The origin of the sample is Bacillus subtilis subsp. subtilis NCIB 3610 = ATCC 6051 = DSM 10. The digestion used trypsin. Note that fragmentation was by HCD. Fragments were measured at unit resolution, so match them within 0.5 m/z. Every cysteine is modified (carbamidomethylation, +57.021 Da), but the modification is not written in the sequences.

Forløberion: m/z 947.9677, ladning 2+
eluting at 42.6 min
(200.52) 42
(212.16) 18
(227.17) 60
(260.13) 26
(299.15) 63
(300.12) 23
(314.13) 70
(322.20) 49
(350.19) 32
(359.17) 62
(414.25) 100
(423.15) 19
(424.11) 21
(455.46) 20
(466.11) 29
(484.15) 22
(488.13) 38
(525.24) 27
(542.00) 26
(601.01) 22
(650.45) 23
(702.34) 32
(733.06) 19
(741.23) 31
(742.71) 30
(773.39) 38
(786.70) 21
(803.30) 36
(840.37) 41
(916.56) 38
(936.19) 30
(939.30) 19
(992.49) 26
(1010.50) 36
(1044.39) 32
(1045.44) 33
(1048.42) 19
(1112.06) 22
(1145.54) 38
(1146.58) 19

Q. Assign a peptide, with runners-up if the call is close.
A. YWPESSTGAITTIEPSR (0.99)

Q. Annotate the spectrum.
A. 359.17 y3 | 488.13 y4 | 601.01 y5 | 702.34 y6 | 803.30 y7 | 916.56 y8 | 1044.39 y10 | 1145.54 y11 | 773.39 y15 2+ | 350.19 b2 | 322.20 a2 | 1146.58 y11 isotope